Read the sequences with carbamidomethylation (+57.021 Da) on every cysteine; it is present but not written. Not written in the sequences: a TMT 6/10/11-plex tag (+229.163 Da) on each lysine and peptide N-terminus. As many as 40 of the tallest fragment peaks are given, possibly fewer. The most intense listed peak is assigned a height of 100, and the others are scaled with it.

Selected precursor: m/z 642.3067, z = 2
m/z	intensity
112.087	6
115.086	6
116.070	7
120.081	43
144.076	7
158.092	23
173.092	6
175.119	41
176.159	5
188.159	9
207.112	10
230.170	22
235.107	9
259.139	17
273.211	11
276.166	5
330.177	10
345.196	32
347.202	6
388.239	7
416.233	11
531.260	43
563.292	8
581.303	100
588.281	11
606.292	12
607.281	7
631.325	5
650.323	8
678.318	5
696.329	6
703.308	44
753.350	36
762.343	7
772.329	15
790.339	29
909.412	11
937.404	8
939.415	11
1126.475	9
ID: DAN(+0.98)GN(+0.98)SFATR - firm
Formula: C50[13C]4H83N14[15N]O21
Theoretical neutral mass: 1282.5992 Da
Error: -0.3 ppm
Share of listed intensity explained: 87%
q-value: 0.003
Neutral mass: 1282.599 Da
Stretches of unproven order: none
Annotated peaks: 112.09 is Imm-R-NH3, 120.08 is Imm-F, 158.09 is y1-NH3, 173.09 is internal AT, 175.12 is y1, 207.11 is internal SF-CO, 230.17 is whole tag, 235.11 is internal SF, 259.14 is y2-NH3, 276.17 is y2, 330.18 is y3-NH3, 345.20 is b1, 347.20 is y3, 388.24 is a2, 416.23 is b2, 531.26 is b3, 563.29 is y5-H2O, 581.30 is y5, 588.28 is b4, 678.32 is y6-H2O, 696.33 is y6, 703.31 is b5, 753.35 is y7, 762.34 is a6, 772.33 is b6-H2O, 790.34 is b6, 909.41 is a7, 937.40 is b7, 939.42 is y9

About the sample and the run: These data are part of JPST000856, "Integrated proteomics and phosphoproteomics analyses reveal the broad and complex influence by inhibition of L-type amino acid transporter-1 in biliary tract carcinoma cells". The sample was prepared from Homo sapiens. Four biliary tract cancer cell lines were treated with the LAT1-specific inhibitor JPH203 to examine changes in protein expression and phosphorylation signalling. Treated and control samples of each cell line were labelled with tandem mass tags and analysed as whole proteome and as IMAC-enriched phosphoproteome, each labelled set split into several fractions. Conditions of this sample: strain: KKU-100; material: biliary tract cancer cells; extract: whole proteome. Proteins were cut into peptides with trypsin. MS instrument: Q Exactive.